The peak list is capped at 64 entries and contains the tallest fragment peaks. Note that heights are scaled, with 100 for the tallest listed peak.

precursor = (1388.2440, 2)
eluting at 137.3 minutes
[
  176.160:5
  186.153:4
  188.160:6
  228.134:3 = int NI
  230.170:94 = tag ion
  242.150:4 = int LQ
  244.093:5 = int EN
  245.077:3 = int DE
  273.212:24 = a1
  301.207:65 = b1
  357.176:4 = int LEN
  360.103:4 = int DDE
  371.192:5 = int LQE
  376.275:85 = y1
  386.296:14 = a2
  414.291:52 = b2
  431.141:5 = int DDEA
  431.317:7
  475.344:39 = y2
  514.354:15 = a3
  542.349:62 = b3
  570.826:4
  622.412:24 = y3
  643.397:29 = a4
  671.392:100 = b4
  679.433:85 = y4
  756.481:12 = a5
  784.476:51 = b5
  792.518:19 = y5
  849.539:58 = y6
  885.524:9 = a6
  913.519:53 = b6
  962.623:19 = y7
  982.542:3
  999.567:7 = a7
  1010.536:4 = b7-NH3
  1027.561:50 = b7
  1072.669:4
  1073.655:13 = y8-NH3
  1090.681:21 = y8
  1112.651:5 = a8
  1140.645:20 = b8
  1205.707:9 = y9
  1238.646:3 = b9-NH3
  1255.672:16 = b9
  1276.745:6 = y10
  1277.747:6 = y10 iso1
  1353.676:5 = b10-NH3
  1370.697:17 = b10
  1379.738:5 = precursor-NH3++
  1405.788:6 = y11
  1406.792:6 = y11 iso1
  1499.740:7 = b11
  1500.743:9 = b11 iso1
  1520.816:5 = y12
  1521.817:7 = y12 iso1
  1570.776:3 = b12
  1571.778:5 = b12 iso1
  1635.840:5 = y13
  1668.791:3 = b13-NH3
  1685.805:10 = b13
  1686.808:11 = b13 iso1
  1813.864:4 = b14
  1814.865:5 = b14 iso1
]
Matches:
- [+229.1629]-ALQELENIDDEADQLGIGFVK[+229.1629] (confident, 99%)
Modifications: a TMT 6/10/11-plex tag on the N-terminus and a TMT 6/10/11-plex tag on K21
Molecular formula: C117[13C]8H201N27[15N]2O41
Calculated monoisotopic mass: 2774.4744 Da
Explained intensity: 97%
Bond coverage: 20 of 20
Taxon: Drosophila melanogaster
Measured neutral mass: 2774.473 Da

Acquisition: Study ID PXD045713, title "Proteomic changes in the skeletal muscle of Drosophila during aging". Organism of origin: Drosophila melanogaster. Sample conditions: run type: fraction series; strain: w1118; material: thorax (skeletal muscle), male; mixed conditions: age 1 week and 8 weeks; fraction: 11. enzyme=trypsin. Tandem mass spectra were obtained on Orbitrap Fusion by means of HCD fragmentation.